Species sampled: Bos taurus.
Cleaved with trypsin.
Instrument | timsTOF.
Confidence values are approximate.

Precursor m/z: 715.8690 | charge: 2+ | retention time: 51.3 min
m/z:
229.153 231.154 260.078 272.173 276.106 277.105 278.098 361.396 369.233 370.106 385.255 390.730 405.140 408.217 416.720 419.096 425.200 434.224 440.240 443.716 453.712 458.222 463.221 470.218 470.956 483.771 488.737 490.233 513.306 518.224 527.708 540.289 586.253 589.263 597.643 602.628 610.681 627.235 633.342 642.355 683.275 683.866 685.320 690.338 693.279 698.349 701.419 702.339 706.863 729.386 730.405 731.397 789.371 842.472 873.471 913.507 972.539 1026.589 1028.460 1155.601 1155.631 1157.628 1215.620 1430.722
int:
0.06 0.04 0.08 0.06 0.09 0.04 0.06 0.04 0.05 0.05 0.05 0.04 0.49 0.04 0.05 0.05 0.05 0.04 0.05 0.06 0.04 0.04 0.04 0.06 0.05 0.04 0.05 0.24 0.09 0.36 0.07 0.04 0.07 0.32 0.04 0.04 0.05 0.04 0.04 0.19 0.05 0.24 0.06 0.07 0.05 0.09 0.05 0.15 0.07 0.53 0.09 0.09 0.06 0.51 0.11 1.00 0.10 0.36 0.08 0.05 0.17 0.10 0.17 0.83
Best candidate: M[Oxidation]QELALSEGALPR
Conf.: 0.99
Chemical formula: C60H103N17O21S
Calculated mass: 1429.7235 Da
Precursor error: -0.0 ppm
Backbone bonds with an ion: 9 of 12
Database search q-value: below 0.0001
Protein's organism: Bos taurus
Order not fixed by the main ion series: M1-Q2, G9-A10, P12-R13
Peak annotations:
y2 272.17
b2 276.11
y3 385.26
b3 405.14
a4 490.23
y5 513.31
b4 518.22
b5 589.26
y12-H2O 2+ 633.34
y6 642.36
precursor-CH4SO 2+ 683.87
b6-NH3 685.32
b6 702.34
precursor-H2O 2+ 706.86
y7 729.39
b7 789.37
y8 842.47
y9 913.51
y10 1026.59
b10-H2O 1028.46
y11 1155.63
precursor 1430.72